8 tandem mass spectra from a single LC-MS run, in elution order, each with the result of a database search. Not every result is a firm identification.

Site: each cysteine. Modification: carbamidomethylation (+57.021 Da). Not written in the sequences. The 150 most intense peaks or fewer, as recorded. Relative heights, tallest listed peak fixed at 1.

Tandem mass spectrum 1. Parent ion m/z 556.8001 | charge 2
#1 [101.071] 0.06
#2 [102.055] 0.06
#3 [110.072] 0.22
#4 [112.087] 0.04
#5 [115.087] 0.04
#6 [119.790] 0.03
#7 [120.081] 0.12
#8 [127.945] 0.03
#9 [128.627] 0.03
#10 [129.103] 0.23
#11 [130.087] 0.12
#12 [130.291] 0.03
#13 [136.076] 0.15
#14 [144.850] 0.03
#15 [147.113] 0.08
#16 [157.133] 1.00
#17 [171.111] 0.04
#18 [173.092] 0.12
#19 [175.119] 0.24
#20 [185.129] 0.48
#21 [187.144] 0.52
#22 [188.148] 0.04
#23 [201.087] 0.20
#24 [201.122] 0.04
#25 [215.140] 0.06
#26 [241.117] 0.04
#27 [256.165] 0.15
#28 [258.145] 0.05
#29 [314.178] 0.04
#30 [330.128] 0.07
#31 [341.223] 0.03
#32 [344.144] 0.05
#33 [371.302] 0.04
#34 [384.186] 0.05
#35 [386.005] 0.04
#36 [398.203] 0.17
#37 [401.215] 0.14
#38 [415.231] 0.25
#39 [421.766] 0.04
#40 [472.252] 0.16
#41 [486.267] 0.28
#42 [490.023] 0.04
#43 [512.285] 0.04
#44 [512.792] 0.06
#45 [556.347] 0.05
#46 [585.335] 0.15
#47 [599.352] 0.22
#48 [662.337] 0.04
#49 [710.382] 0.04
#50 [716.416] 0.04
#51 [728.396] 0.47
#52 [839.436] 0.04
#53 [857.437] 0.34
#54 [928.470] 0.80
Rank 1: AIAEE[Methyl]LAPER, 50%; or AIAEELAPE[Methyl]R, 35%
Fragment annotation (top candidate): 102.06 = immonium E, 112.09 = immonium R-NH3, 157.13 = a2, 173.09 = internal AE-CO, 175.12 = y1, 185.13 = b2, 201.09 = internal AE, 256.17 = b3, 344.14 = internal AEE[Methyl], 384.19 = y3-NH3, 401.22 = y3, 472.25 = y4, 512.29 = y9-H2O^2, 585.34 = y5, 710.38 = y6-H2O, 728.40 = y6, 839.44 = y7-H2O, 857.44 = y7, 928.47 = y8

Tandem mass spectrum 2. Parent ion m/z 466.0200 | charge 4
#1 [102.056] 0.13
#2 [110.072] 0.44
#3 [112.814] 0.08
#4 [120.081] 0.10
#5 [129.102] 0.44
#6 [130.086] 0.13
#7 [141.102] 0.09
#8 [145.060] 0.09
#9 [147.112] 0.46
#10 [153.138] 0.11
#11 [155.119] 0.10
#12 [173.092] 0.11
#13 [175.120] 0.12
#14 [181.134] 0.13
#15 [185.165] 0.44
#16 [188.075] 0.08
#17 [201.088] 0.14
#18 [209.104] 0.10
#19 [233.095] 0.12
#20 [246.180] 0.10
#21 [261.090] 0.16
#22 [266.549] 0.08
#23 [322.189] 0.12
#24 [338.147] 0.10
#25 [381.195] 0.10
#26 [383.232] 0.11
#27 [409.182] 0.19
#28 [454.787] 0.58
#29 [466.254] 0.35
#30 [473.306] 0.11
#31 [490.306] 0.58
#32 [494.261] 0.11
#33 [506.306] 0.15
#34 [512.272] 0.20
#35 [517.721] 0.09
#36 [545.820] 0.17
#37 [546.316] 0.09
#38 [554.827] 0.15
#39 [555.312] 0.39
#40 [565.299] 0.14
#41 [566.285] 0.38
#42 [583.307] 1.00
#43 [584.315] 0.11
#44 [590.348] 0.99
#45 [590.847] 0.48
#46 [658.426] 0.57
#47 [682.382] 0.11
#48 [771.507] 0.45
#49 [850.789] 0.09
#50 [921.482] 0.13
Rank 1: [Delta:H(2)C(2)]-KLDEAVAEAHLGKLNVK, 90%
Fragment annotation: 102.06 = immonium E, 110.07 = immonium H, 129.10 = y1-H2O, 130.09 = y1-NH3, 147.11 = y1, 155.12 = b1, 173.09 = internal EA-CO, 201.09 = internal EA, 209.10 = internal AH, 246.18 = y2, 322.19 = internal AHL, 338.15 = internal EAH, 383.23 = b3, 409.18 = internal AEAH, 454.79 = y8^2, 473.31 = y4, 490.31 = y9^2, 494.26 = b4-H2O, 512.27 = b4, 545.82 = y10-H2O^2, 554.83 = y10^2, 555.31 = a5, 565.30 = b5-H2O, 566.29 = b5-NH3, 583.31 = b5, 584.32 = b5 13C, 590.35 = y11^2, 590.85 = y11^2 13C, 658.43 = y6, 682.38 = b6, 771.51 = y7

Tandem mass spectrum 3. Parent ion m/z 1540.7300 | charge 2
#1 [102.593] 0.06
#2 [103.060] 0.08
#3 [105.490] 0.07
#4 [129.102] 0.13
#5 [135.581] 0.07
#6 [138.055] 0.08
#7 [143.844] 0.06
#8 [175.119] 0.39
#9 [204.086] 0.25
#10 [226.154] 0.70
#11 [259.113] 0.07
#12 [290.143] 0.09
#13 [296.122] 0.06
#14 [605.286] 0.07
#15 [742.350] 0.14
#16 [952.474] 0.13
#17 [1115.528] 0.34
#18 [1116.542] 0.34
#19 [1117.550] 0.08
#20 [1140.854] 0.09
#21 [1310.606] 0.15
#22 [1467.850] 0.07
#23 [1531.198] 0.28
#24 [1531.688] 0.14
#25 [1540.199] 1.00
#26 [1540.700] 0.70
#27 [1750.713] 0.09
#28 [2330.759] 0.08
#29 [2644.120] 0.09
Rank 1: WTTAPKPTMADELYNQDYPIHSVEDR picked at isotope +3, 55%
Fragment annotation: 175.12 = y1, 290.14 = y2, 605.29 = y5, 742.35 = y6, 952.47 = y8, 1115.53 = y9

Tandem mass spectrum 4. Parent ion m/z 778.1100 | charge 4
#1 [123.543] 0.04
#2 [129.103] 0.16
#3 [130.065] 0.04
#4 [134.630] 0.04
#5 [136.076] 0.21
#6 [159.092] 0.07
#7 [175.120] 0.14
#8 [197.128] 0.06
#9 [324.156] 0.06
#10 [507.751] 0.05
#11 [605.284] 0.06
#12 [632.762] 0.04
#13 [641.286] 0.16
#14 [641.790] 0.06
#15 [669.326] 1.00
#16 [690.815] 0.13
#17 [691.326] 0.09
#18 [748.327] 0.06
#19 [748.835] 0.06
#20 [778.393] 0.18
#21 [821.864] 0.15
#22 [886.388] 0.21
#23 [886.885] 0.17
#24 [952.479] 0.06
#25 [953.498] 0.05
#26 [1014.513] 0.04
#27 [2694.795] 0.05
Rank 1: KTQPYDVYDQVEFDVPVGSRGDCYDR picked at isotope +1, 60%
Fragment annotation: 136.08 = immonium Y, 175.12 = y1, 197.13 = internal VP, 632.76 = y11-NH3^2, 641.29 = y11^2, 641.79 = y11^2 13C, 669.33 = b11^2, 690.82 = y12^2, 748.33 = y13^2, 748.84 = y13^2 13C, 821.86 = y14^2, 886.39 = y15^2, 886.89 = y15^2 13C

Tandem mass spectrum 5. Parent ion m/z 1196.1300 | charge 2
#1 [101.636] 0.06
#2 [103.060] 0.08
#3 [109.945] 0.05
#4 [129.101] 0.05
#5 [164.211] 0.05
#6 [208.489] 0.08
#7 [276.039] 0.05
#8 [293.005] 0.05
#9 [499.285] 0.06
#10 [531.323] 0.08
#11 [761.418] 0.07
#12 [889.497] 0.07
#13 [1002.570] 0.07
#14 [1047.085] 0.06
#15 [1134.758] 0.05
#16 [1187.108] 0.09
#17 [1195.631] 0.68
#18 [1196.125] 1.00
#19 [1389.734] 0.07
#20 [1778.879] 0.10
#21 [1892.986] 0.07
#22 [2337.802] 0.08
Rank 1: KAVAEIEEMCNILKTEGVTVR picked at isotope +1, 90%
Fragment annotation: 499.29 = b5, 531.32 = y5, 761.42 = y7, 889.50 = y8, 1002.57 = y9, 1187.11 = precursor-NH3^2, 1389.73 = y12, 1778.88 = y15

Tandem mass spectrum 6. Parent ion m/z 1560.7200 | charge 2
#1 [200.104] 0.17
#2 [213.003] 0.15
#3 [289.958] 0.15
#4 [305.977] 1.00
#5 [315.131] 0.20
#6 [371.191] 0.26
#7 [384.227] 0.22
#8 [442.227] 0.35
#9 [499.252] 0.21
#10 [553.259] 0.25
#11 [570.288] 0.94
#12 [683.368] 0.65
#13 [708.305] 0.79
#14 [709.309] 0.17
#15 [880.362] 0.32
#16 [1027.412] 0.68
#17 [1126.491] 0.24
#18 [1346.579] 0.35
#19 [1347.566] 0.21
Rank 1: ALADAQIPYSAVDQACVGYVFGDSTCGQR picked at isotope +1, 85%
Fragment annotation: 200.10 = internal AQ, 315.13 = internal DAQ, 371.19 = b4, 442.23 = b5, 553.26 = b6-NH3, 570.29 = b6, 683.37 = b7, 708.31 = y6, 709.31 = y6 13C, 880.36 = y8, 1027.41 = y9, 1126.49 = y10, 1346.58 = y12

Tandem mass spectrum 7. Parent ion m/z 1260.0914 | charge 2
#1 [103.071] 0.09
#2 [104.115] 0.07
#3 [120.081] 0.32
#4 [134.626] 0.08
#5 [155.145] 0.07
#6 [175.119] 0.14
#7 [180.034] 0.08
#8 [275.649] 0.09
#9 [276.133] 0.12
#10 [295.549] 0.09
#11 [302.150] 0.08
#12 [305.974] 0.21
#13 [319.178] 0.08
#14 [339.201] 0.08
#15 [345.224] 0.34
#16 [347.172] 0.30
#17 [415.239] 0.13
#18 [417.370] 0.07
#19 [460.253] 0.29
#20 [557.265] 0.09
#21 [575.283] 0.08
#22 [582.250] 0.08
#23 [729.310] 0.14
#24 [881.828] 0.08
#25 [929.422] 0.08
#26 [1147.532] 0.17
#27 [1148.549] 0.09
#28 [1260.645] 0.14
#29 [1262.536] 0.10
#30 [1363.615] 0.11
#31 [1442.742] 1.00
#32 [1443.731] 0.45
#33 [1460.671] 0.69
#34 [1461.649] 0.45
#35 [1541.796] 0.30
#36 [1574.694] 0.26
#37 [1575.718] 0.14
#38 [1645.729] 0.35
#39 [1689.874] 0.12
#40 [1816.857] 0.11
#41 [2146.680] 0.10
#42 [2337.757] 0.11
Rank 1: AGFALDEGIANPTDAFTVFYS[Formyl]ER, 85%
Fragment annotation: 120.08 = immonium F, 175.12 = y1, 276.13 = b3, 347.17 = b4, 460.25 = b5, 557.27 = b6-H2O, 575.28 = b6, 582.25 = y4, 729.31 = y5, 929.42 = y7, 1147.53 = y9, 1363.62 = y11, 1460.67 = y12, 1574.69 = y13, 1645.73 = y14

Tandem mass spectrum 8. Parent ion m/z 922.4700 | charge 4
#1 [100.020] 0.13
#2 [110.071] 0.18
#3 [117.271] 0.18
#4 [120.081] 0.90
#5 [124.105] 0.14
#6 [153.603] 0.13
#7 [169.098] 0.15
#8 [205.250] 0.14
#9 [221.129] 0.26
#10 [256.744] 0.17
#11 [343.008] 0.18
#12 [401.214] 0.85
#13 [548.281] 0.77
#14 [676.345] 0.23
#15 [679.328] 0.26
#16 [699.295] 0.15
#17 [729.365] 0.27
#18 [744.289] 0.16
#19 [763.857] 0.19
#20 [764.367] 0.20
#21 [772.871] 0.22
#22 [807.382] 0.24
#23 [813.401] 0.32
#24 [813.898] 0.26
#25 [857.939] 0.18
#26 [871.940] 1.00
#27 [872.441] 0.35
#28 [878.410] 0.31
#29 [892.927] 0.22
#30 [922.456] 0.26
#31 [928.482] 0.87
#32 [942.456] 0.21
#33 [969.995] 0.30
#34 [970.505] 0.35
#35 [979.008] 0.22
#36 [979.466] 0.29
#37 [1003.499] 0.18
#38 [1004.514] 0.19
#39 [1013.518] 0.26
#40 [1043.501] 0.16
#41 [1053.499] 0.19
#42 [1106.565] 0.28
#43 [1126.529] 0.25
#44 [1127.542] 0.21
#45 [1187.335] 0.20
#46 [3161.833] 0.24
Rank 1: DYNVDHPLVPHGLSVVLTSPAVFTFTAQMFPER picked at isotope +2, 90%
Fragment annotation: 110.07 = immonium H, 120.08 = immonium F, 169.10 = internal PA, 401.21 = y3, 548.28 = y4, 679.33 = y5, 729.37 = b13^2, 744.29 = b6, 763.86 = b14-H2O^2, 764.37 = b14-NH3^2, 772.87 = b14^2, 807.38 = y6, 813.40 = b15-H2O^2, 813.90 = b15-H2O^2 13C, 871.94 = b16^2, 872.44 = b16^2 13C, 878.41 = y7, 928.48 = b17^2, 970.00 = b18-H2O^2, 970.51 = b18-H2O^2 13C, 979.01 = b18^2, 979.47 = y8, 1013.52 = b19-H2O^2, 1053.50 = b9, 1106.57 = b21^2, 1126.53 = y9, 1127.54 = y9 13C

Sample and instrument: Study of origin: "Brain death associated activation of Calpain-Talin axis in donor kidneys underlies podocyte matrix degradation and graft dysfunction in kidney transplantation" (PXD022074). Sample from Homo sapiens. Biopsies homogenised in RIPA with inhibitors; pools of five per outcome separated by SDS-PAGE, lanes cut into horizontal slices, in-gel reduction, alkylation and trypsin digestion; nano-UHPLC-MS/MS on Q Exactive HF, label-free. The sample was digested using trypsin. Source instrument: Q Exactive HF.